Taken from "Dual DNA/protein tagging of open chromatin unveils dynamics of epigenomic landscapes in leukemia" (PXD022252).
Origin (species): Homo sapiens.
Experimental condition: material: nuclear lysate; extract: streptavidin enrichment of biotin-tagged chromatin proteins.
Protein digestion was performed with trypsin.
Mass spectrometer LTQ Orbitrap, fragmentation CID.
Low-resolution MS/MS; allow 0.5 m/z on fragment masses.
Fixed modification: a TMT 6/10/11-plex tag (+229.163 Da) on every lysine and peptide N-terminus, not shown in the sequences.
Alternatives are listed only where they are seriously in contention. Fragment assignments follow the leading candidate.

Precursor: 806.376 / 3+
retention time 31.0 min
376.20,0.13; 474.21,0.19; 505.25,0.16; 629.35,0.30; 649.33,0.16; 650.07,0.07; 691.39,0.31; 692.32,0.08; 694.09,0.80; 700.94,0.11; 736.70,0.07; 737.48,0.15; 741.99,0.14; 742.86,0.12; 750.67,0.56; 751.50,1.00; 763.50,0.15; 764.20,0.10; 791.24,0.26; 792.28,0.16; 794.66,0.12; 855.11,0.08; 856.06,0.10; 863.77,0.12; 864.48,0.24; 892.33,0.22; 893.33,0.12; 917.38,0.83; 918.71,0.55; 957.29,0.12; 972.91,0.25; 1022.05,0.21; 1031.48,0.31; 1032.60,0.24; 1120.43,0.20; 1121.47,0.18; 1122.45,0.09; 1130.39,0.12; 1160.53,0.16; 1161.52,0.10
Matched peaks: y1 +K at 376.20 | y2 +E at 505.25 | y3 +W at 691.39 | y5 +PE at 917.38 | y6 +N at 1031.48 | y7 +E at 1160.53 | y8^2 +H at 649.33 | y10^2 +PM at 763.50 | y14^2 at 972.91 | b2 +EN[Deamidated] at 474.21 | b5 +GME at 791.24 | b6 +T at 892.33 | b8 +PM at 1120.43 | b9^2 +H at 629.35 | b10^2 +E at 694.09 | b11^2 +N at 750.67 | b13^2 +PE at 863.77 | b14^2 +W at 957.29 | b11-H2O^2 at 741.99 | y3 isotope at 692.32 | b5 isotope at 792.28 | b6 isotope at 893.33 | y6 isotope at 1032.60 | y7 isotope at 1161.52
Match: EN[Deamidated]GMETPMHENPEWEK (high)
Molecular formula: C98[13C]8H159N23[15N]2O35S2
Monoisotopic mass: 2416.1081 Da
Backbone bonds with an ion: 10 of 15
Protein: Leukocyte receptor cluster member 8 (LENG8, Q96PV6)
Location: 26-41
Observed mass: 2416.106 Da
Order not fixed by the main ion series: E1-N2, G3-E5, P7-M8, P12-E13